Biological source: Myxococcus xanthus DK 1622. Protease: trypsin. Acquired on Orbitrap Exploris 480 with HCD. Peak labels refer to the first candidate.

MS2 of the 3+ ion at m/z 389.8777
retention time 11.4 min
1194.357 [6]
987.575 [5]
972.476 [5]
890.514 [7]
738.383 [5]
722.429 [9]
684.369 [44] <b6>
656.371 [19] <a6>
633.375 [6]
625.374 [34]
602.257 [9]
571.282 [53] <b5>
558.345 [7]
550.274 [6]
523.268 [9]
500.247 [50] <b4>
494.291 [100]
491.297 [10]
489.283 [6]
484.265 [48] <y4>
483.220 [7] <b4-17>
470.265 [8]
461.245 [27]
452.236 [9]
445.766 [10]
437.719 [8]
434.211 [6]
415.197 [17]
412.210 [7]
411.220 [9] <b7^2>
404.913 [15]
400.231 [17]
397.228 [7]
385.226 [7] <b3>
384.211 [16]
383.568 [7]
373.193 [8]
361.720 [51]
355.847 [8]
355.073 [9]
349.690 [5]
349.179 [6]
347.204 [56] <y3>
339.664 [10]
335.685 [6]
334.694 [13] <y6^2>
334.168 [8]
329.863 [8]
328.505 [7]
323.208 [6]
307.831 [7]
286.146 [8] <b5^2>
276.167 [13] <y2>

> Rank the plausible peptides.
RVEDALHATR
Estimated confidence: 0.99